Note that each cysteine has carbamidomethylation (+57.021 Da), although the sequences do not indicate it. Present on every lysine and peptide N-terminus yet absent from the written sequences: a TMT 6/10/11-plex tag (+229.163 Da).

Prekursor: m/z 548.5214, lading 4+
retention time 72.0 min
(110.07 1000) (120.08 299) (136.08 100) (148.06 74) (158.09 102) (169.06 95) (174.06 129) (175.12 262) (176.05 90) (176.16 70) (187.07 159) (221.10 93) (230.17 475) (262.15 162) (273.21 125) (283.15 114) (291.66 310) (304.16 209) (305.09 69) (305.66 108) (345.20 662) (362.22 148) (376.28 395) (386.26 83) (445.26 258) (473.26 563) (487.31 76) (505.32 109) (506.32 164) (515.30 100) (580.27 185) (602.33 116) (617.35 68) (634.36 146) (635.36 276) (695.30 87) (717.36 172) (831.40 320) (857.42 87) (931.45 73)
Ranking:
  DQHADDVKEDFEER	0.99
Molecular formula: C87[13C]8H145N23[15N]2O34
Intensity explained: 56%
From protein: Lethal(3)malignant brain tumor-like protein 3 (L3MBTL3, Q96JM7)
Observed mass: 2190.056 Da
Assigned peaks:
110.07 imm. H
120.08 imm. F
158.09 y1-NH3
175.12 y1
187.07 int AD
230.17 tag ion
304.16 y2
305.66 b3 2+
345.20 b1
445.26 a2
473.26 b2
487.31 int KE
580.27 y4
602.33 int KED
695.30 y5

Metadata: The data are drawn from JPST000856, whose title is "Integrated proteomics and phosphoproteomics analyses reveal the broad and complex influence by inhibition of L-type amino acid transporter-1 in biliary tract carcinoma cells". Taxonomy: Homo sapiens. Experimental condition: strain: KKU-213; material: biliary tract cancer cells; extract: whole proteome. Digested with trypsin. MS instrument: Q Exactive.